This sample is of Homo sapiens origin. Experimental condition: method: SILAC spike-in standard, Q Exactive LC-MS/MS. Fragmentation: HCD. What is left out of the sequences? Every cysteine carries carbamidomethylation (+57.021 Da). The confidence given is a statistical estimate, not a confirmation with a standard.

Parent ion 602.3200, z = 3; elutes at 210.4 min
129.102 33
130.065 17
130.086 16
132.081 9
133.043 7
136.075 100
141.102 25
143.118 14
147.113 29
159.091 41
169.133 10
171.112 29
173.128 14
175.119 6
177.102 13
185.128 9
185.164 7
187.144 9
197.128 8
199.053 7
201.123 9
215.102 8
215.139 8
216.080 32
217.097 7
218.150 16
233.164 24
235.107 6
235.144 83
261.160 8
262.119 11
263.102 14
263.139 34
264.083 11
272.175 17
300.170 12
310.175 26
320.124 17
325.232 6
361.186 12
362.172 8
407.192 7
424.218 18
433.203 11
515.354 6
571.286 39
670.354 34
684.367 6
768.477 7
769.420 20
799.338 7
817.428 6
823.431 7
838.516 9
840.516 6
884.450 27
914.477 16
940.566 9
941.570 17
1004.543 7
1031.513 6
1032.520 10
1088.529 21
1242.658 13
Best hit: AYLQKLGFDVVFNYK - good
Elemental formula: C88H129N19O22; Monoisotopic mass: 1803.9560 Da; Matched intensity: 39%; Bond coverage: 10 of 14
Marked peaks: y1-18 = 129.102; y1-17 = 130.086; imm Y = 136.075; y1 = 147.113; b2-18 = 217.097; b2 = 235.107; y2 = 310.175; int(GFD) = 320.124; int(VFN) = 361.186; int(FDV) = 362.172; y3-17 = 407.192; y3 = 424.218; y4 = 571.286; y5 = 670.354; y6 = 769.420; y7 = 884.450; y8 = 1031.513; y9 = 1088.529